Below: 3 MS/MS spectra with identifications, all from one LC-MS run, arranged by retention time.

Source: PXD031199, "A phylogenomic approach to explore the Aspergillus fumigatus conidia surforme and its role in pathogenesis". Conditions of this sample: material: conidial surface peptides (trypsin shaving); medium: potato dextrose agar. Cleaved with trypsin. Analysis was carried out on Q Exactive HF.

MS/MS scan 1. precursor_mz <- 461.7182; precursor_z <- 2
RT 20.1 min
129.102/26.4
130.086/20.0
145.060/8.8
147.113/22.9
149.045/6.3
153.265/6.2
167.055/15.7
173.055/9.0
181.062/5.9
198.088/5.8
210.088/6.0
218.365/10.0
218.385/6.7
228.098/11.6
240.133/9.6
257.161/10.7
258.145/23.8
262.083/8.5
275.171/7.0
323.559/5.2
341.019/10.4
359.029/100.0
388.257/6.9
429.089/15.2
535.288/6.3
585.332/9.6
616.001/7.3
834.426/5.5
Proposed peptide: DGTNM[Oxidation]IQK - confident, 99%
Matched peaks:
147.113 → y1 +K
275.171 → y2 +Q
388.257 → y3 +I
535.288 → y4 +M[Oxidation]
173.055 → b2 +DG
129.102 → y1-H2O
130.086 → y1-NH3
257.161 → y2-H2O
258.145 → y2-NH3
585.332 → y5-CH4SO
145.060 → a2

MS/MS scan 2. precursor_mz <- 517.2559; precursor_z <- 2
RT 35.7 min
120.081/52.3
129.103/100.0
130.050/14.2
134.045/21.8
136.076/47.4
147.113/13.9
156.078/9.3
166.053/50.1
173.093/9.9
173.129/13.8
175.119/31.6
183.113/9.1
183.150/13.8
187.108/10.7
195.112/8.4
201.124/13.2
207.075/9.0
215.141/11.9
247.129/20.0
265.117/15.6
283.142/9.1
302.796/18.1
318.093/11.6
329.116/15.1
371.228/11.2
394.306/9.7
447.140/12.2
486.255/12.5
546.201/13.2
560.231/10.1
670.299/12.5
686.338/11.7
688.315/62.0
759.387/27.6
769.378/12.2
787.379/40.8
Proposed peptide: KLEDSDVID - confident, 99%
Matched peaks:
134.045 → y1 +D
247.129 → y2 +I
371.228 → b3 +KLE
486.255 → b4 +D
688.315 → b6 +SD
787.379 → b7 +V
670.299 → b6-H2O
769.378 → b7-H2O
759.387 → a7
318.093 → internal DSD

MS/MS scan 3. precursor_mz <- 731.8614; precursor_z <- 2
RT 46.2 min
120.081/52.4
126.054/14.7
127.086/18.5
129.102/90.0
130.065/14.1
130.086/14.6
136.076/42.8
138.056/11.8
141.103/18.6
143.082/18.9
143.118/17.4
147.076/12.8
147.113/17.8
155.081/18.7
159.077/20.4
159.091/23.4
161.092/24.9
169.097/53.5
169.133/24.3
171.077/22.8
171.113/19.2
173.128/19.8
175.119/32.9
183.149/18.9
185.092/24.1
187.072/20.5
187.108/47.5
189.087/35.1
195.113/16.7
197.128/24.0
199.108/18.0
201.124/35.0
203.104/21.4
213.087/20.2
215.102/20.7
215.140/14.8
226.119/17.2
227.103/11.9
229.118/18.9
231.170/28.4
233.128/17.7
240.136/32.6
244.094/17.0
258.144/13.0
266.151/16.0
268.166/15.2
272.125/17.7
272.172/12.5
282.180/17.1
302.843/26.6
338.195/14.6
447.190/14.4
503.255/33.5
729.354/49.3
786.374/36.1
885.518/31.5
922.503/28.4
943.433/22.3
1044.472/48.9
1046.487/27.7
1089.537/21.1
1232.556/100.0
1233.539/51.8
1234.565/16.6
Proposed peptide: STTGRPEGPYADVL - fairly confident, 85%
Matched peaks:
231.170 → y2 +VL
189.087 → b2 +ST
503.255 → b5 +TGR
729.354 → b7 +PE
786.374 → b8 +G
1046.487 → b10 +PY
1232.556 → b12 +AD
171.077 → b2-H2O
272.125 → b3-H2O
161.092 → a2
447.190 → internal EGPY
136.076 → imm Y